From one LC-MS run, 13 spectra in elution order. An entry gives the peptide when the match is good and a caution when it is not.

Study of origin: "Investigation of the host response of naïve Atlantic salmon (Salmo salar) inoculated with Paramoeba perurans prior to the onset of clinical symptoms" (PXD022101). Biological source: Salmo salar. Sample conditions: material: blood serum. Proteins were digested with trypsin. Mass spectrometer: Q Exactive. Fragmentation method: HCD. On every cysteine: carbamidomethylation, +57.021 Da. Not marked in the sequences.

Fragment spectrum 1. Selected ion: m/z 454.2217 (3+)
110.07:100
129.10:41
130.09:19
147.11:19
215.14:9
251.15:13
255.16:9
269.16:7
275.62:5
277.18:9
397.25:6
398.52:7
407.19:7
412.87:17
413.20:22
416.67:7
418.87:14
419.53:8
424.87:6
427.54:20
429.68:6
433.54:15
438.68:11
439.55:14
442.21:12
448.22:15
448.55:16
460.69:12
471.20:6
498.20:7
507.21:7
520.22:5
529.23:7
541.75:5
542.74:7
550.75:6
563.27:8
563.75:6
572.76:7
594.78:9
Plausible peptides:
- HKTTITEDHLK and a calcium ion in place of two protons (+37.947 Da), position not fixed by the fragments	40%
- something unlisted	60%
Assignments: 110.07 -> Imm-H, 129.10 -> y1-H2O, 130.09 -> y1-NH3, 147.11 -> y1, 448.55 -> p-NH3 3+, 448.22 -> p-H2O 3+, 397.25 -> y3, 275.62 -> y4 2+

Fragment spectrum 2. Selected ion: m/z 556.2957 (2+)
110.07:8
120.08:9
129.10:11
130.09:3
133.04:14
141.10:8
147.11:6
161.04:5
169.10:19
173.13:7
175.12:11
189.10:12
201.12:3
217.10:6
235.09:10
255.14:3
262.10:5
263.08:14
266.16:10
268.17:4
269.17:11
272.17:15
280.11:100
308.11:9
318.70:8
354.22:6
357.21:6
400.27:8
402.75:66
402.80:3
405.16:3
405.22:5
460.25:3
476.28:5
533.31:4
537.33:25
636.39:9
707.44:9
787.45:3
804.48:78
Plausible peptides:
- CFPAVHKPR	99%
Source protein: ferroxidase (cp, A0A1S3KL83); Species: Salmo salar
Assignments: 280.11 -> a2, 804.48 -> y7, 402.75 -> y7 2+, 537.33 -> y4, 169.10 -> internal PA, 272.17 -> y2, 133.04 -> a1, 175.12 -> y1, 269.17 -> y4 2+, 266.16 -> internal HK, 707.44 -> y6, 636.39 -> y5, 308.11 -> b2, 120.08 -> Imm-F, 400.27 -> y3, 110.07 -> Imm-H, 141.10 -> internal PA-CO, 318.70 -> y5 2+, 354.22 -> y6 2+, 476.28 -> y8 2+, 405.22 -> internal PAVH, 268.17 -> internal PAV, 255.14 -> y2-NH3, 405.16 -> b3, 787.45 -> y7-NH3

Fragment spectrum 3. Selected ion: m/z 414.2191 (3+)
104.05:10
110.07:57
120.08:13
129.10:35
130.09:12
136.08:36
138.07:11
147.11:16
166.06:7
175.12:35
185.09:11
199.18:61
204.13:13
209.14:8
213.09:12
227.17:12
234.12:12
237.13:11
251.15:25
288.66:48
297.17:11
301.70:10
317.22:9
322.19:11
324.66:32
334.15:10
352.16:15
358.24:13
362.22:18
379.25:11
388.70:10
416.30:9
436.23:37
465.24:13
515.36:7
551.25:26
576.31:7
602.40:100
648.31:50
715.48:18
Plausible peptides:
- KLHVDPDNFR	99%
Assignments: 110.07 -> Imm-H, 648.31 -> y5, 288.66 -> b5-NH3 2+, 436.23 -> y3, 175.12 -> y1, 324.66 -> y5 2+, 551.25 -> y4, 251.15 -> internal LH, 362.22 -> b3-NH3, 352.16 -> internal HVD, 120.08 -> Imm-F, 465.24 -> internal LHVD, 213.09 -> internal DP, 185.09 -> internal DP-CO, 322.19 -> y2, 379.25 -> b3, 237.13 -> internal HV, 297.17 -> b5 2+, 209.14 -> internal HV-CO, 576.31 -> b5-NH3

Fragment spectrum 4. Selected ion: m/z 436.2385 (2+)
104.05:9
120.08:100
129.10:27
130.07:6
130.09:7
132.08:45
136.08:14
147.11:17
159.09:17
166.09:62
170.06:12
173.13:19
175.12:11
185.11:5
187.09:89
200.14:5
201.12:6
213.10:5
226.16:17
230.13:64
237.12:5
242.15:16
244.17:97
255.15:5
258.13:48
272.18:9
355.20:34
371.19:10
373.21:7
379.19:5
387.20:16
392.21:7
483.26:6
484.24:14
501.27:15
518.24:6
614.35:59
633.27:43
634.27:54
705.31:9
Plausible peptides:
- AWIQEPK	99%
Source protein: Lectin (LOC106597314, A0A1S3QVR5); Species: Salmo salar
Assignments: 244.17 -> y2, 230.13 -> a2, 614.35 -> y5, 258.13 -> b2, 355.20 -> y3-H2O, 129.10 -> y1-H2O, 226.16 -> y2-H2O, 159.09 -> Imm-W, 147.11 -> y1, 501.27 -> y4, 484.24 -> y4-NH3, 371.19 -> internal IQE, 392.21 -> y6-NH3 2+, 373.21 -> y3, 130.09 -> y1-NH3, 483.26 -> y4-H2O

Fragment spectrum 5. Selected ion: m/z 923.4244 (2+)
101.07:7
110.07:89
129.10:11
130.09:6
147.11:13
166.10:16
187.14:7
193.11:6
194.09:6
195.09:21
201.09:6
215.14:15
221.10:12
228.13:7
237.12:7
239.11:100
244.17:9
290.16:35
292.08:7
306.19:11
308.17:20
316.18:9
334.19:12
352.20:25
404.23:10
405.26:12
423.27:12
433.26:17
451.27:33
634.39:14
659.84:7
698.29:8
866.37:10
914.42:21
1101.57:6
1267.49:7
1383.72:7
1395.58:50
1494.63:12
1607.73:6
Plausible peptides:
- HTIVPESTDGNGPDWAK with a sodium ion in place of a proton (+21.982 Da) (unlocalised)	40%
- something unlisted	60%
Assignments: 239.11 -> b2, 110.07 -> Imm-H, 1395.58 -> y13, 451.27 -> b4, 352.20 -> b3, 914.42 -> p-H2O 2+, 433.26 -> b4-H2O, 215.14 -> internal TI, 147.11 -> y1, 221.10 -> b2-H2O, 334.19 -> b3-H2O, 423.27 -> a4, 129.10 -> y1-H2O, 404.23 -> y3, 866.37 -> y8, 698.29 -> y13 2+, 187.14 -> internal TI-CO, 1607.73 -> y15, 130.09 -> y1-NH3

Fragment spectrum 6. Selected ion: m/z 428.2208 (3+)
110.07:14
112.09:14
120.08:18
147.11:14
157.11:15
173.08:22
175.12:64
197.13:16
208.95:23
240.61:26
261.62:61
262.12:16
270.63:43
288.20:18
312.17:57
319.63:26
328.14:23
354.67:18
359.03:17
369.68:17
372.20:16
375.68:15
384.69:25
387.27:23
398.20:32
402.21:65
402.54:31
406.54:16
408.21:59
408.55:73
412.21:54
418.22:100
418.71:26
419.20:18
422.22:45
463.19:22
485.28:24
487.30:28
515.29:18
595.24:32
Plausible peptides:
- RSASILDDVLR + a potassium ion in place of a proton (+37.956 Da) (site open)	90%
Source protein: Fibrinogen gamma chain (fgg, A0A1S3RF10); Species: Salmo salar
Assignments: 402.21 -> b4, 175.12 -> y1, 261.62 -> y4-H2O 2+, 422.22 -> p-H2O 3+, 270.63 -> y4 2+, 487.30 -> a5, 319.63 -> y5-NH3 2+, 384.69 -> y6 2+, 328.14 -> y5 2+, 387.27 -> y3, 288.20 -> y2, 515.29 -> b5, 262.12 -> y4-NH3 2+, 372.20 -> b7 2+, 157.11 -> y1-H2O, 375.68 -> y6-H2O 2+, 112.09 -> Imm-R-NH3

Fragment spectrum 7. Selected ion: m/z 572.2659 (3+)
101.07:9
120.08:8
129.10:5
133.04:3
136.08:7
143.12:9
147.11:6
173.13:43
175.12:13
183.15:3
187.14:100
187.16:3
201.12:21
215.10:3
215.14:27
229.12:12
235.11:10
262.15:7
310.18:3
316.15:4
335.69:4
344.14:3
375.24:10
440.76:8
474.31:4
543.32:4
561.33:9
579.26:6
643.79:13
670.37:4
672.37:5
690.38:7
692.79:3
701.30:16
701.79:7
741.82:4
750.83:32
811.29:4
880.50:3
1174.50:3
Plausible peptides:
- TLVDEVCADESVLSR and a sodium ion in place of a proton (+21.982 Da), position not fixed by the fragments	90%
Assignments: 187.14 -> a2, 173.13 -> internal LS-CO, 750.83 -> y13 2+, 215.14 -> b2, 201.12 -> internal LS, 701.30 -> y12 2+, 643.79 -> y11 2+, 175.12 -> y1, 229.12 -> internal EV, 375.24 -> y3, 561.33 -> y5, 690.38 -> y6, 262.15 -> y2, 579.26 -> y10 2+, 672.37 -> y6-H2O, 741.82 -> y13-H2O 2+, 316.15 -> internal ESV, 543.32 -> y5-H2O, 474.31 -> y4, 133.04 -> Imm-C(cam), 344.14 -> internal VDE, 692.79 -> y12-NH3 2+, 215.10 -> internal VD

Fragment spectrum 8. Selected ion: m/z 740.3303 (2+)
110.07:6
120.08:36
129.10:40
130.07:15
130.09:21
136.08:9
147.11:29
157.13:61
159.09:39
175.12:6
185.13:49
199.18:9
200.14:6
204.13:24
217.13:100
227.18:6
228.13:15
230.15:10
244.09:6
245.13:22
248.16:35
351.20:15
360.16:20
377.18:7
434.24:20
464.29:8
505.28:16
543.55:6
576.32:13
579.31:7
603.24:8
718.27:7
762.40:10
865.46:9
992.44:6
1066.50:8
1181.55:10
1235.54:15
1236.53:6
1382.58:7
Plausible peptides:
- PFDQDDWAAWTK	99%
Assignments: 217.13 -> a2, 129.10 -> y1-H2O, 159.09 -> Imm-W, 120.08 -> Imm-F, 248.16 -> y2, 147.11 -> y1, 245.13 -> b2, 130.09 -> y1-NH3, 434.24 -> y3, 360.16 -> b3, 505.28 -> y4, 1235.54 -> y10, 576.32 -> y5, 230.15 -> y2-H2O, 762.40 -> y6, 603.24 -> b5, 718.27 -> b6, 1382.58 -> y11, 244.09 -> internal DQ, 992.44 -> y8

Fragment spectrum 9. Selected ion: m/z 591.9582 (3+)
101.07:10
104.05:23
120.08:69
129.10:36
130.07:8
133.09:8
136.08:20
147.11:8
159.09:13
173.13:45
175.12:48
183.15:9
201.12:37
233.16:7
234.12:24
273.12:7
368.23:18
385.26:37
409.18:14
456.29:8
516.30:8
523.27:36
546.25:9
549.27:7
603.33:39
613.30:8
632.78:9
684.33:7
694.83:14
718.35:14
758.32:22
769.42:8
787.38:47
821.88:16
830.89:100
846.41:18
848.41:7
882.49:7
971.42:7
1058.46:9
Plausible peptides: unidentified

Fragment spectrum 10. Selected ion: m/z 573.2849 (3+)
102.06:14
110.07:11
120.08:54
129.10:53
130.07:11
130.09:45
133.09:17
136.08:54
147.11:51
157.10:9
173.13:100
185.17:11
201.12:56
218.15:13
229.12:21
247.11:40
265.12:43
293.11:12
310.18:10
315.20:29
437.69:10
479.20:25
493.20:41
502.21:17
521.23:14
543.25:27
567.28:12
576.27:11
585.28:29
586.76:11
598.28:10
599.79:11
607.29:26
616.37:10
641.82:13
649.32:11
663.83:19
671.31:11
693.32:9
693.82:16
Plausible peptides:
- EYVLPSFEVSLTPAK and a potassium ion in place of a proton (+37.956 Da), position not fixed by the fragments	90%
Assignments: 201.12 -> y2-NH3, 120.08 -> Imm-F, 136.08 -> Imm-Y, 129.10 -> y1-H2O, 147.11 -> y1, 130.09 -> y1-NH3, 265.12 -> a2, 315.20 -> y3, 607.29 -> y11 2+, 663.83 -> y12 2+, 102.06 -> a1, 218.15 -> y2, 293.11 -> b2, 567.28 -> p-H2O 3+, 616.37 -> y6, 598.28 -> y11-H2O 2+

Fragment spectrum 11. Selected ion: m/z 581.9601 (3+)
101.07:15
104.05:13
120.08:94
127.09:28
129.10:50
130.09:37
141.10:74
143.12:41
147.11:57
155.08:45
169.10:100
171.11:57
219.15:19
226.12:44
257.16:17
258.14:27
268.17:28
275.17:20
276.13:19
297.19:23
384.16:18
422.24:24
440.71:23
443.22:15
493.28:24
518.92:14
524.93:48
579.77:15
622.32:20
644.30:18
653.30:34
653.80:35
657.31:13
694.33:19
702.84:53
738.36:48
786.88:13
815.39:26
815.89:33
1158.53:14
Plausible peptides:
- GLPGLPGPCSCNSISVK isolated at M+1	60%
- something unlisted	40%
Assignments: 147.11 -> y1, 171.11 -> b2, 129.10 -> y1-H2O, 738.36 -> y14 2+, 524.93 -> y15 3+, 143.12 -> a2, 130.09 -> y1-NH3, 653.80 -> y12 2+ iso1, 653.30 -> y12 2+, 268.17 -> b3, 422.24 -> internal PGLPG, 644.30 -> y12-H2O 2+, 786.88 -> y15 2+

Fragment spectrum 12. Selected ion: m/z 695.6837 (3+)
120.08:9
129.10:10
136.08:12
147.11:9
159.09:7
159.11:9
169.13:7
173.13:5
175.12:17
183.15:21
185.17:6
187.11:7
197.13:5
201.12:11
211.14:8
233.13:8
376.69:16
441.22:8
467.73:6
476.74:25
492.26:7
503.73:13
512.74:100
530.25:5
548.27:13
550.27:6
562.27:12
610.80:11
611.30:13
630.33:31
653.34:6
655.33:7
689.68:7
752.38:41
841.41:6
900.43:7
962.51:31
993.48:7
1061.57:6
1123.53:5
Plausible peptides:
- VSVTQAVSVDVPLPYSMVR with a calcium ion in place of two protons (+37.947 Da); the site is not settled	90%
Source protein: Complement C5 isoform X1 (c5, A0A1S3PRG9); Species: Salmo salar
Assignments: 752.38 -> y6, 962.51 -> y8, 175.12 -> y1, 376.69 -> y6 2+, 136.08 -> Imm-Y, 159.11 -> a2, 900.43 -> y16 2+, 187.11 -> b2, 655.33 -> y5, 492.26 -> y4, 689.68 -> p-H2O 3+, 993.48 -> y18 2+, 1061.57 -> y9, 841.41 -> y15-NH3 2+, 1123.53 -> b11

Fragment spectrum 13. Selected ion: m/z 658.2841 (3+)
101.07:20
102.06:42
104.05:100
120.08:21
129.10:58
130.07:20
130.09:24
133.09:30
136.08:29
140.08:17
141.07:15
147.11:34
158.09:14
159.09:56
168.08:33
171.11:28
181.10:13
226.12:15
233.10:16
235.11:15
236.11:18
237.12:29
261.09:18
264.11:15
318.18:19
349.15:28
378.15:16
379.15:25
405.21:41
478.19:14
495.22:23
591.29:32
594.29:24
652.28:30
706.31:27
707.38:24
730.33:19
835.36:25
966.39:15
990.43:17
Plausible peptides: unknown